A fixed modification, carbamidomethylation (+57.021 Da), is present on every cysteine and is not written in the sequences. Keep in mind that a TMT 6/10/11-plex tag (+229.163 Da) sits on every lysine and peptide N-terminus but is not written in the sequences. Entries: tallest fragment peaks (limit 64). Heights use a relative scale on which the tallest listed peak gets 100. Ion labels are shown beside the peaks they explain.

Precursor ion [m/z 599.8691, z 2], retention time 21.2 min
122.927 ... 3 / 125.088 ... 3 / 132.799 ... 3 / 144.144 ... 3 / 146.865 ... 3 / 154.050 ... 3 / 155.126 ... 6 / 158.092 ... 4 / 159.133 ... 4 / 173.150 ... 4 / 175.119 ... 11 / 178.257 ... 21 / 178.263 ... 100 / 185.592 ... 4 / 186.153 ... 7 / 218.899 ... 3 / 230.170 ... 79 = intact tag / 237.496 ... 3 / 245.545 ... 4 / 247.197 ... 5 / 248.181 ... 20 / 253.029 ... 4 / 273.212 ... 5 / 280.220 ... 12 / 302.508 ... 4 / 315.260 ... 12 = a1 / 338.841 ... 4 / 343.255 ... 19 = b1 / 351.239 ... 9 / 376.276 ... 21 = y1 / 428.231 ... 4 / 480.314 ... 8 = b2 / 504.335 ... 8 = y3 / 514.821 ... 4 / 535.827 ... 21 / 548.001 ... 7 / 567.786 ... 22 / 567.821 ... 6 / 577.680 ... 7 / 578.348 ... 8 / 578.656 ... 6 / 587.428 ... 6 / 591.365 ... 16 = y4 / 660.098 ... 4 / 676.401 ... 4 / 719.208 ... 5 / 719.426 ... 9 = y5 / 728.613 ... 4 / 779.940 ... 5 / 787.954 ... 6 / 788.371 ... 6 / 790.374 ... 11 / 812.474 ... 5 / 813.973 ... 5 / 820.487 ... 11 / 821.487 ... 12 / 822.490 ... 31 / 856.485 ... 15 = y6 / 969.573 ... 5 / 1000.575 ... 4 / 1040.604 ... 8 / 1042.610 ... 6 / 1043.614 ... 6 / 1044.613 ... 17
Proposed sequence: IHQSGAK - 95%
Modified residues: only the fixed ones
Molecular formula: C47[13C]8H93N13[15N]2O14
Calculated mass: 1197.7236 Da
Mass error: +0.1 ppm
Explained intensity: 27%

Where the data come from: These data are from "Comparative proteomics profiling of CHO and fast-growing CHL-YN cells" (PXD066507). The sample material stems from Cricetulus griseus. Recorded for this sample: tmt channels: CHO-K1-IgG cells, CHL-YN-IgG cells, lung tissue (triplicates); fraction: 12. The proteins underwent trypsin digestion. The peptide ions were fragmented by HCD; the mass spectrometer was Orbitrap Fusion Lumos.